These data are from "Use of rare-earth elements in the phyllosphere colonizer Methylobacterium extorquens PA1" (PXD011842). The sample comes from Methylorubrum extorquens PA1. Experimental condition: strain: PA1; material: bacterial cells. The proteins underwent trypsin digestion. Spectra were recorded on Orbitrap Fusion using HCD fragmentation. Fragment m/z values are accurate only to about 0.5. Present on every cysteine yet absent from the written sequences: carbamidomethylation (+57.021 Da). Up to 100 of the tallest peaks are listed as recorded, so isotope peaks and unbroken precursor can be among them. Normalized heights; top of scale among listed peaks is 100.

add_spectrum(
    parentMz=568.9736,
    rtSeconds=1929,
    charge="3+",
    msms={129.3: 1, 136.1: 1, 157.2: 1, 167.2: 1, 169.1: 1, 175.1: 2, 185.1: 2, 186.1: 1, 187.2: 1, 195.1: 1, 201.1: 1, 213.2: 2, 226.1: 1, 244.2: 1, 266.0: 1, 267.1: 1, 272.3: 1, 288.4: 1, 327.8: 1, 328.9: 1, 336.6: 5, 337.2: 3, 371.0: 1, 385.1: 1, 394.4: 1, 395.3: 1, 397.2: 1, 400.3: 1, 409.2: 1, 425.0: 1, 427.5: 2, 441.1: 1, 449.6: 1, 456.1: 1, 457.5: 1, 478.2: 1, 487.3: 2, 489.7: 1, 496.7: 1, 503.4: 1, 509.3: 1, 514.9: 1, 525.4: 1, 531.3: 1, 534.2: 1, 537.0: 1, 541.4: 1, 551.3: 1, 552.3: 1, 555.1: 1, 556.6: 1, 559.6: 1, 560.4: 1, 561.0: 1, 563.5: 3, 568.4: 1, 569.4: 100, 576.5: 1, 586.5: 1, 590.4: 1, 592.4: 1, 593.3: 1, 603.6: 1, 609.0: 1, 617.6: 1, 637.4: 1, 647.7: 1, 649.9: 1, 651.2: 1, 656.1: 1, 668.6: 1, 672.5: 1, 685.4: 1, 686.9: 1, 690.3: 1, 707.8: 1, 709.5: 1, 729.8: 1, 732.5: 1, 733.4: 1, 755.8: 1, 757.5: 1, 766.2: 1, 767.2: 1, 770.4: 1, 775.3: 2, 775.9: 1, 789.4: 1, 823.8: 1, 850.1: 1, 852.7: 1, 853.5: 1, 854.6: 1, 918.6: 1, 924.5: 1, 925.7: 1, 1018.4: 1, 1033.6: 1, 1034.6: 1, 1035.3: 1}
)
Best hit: RVIYAEGEDERVLR
Match confidence: 99%
Chemical formula: C73H121N23O24
Mass error: +2.0 ppm
Matched intensity: 11%
Backbone bonds with an ion: 8 of 13
Assignments: 336.6 (y5++); 775.3 (y13++); 185.1 (b3++); 175.1 (y1); 487.3 (y8++); 1033.6 (b9); 732.5 (b6); 789.4 (b7); 733.4 (b6 13C); 288.4 (y2); 136.1 (imm Y); 672.5 (y5); 918.6 (b8); 709.5 (b12++)